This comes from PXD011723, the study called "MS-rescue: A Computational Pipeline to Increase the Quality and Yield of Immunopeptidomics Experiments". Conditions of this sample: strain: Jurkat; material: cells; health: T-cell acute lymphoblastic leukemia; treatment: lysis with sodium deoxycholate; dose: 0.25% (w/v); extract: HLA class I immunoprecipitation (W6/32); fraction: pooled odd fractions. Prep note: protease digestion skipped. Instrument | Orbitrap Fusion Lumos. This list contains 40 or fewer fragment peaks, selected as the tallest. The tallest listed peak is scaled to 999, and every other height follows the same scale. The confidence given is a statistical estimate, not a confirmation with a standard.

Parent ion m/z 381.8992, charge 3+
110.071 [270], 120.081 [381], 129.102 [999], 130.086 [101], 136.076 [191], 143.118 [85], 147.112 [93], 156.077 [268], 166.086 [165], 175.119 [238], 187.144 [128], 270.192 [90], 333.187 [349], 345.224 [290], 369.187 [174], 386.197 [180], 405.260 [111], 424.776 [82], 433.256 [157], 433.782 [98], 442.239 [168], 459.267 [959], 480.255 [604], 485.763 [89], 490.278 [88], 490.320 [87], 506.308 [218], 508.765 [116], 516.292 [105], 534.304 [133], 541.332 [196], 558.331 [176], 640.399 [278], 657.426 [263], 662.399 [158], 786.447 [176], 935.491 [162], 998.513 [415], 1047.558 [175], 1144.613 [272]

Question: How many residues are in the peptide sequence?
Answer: It has 10 residues.

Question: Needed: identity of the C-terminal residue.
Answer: Arginine, R.

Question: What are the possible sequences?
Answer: KTKDIVNGLR (firm, 99%)

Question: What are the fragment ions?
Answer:
- y4, 459.27
- y3, 345.22
- y1, 175.12
- y5, 558.33
- y7, 786.45
- y4-NH3, 442.24
- y2-H2O, 270.19

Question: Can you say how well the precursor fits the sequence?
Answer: Theoretical m/z 381.8997; mass error -1.2 ppm.

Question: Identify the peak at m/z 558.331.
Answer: Ion: y5. m/z: 558.331. Corresponds to the last 5 residues (VNGLR), charge 1+.

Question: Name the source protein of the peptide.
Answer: F-actin-capping protein subunit beta (CAPZB, P47756), residues 235 to 244.